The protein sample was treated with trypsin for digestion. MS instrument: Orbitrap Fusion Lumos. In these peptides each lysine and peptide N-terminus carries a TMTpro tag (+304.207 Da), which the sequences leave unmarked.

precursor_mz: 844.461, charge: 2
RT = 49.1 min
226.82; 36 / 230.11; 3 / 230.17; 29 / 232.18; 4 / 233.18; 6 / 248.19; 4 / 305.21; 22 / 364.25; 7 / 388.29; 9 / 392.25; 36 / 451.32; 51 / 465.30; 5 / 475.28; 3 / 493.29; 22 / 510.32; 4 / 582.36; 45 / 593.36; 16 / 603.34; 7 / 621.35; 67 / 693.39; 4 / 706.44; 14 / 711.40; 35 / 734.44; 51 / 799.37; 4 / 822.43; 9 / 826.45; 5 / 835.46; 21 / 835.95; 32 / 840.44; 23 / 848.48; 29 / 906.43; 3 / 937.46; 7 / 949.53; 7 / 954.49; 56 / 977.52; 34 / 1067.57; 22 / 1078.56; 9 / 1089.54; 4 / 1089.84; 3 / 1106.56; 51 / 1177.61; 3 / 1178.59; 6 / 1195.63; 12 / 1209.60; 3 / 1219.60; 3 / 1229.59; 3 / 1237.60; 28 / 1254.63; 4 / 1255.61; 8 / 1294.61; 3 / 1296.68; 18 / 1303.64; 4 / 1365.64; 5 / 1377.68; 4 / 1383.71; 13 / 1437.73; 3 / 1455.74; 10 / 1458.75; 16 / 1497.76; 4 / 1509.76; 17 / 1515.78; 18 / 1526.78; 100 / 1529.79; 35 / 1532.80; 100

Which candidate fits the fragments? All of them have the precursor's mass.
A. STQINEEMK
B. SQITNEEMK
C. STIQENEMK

Candidate A, STQINEEMK. Ion matches (b and y): 16 for A, 12 for B and 12 for C.

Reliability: secure
Fragment annotation:
y1	451.32
y2	582.36
y3	711.40
y4	840.44
y5	954.49
y6	1067.57
y7	1195.63
y8	1296.68
b1	392.25
b2	493.29
b3	621.35
b4	734.44
b5	848.48
b6	977.52
b7	1106.56
b8	1237.60
y3-H2O	693.39
y4-H2O	822.43
y5-NH3	937.46
y7-H2O	1177.61
y7-NH3	1178.59
b2-H2O	475.28
b3-H2O	603.34
b7-NH3	1089.54
b8-H2O	1219.60
a1	364.25
a2	465.30
a3	593.36
a4	706.44
a6	949.53
prec-H2O^2	835.46
prec-NH3^2	835.95
int. TQ	230.11
tag ion	305.21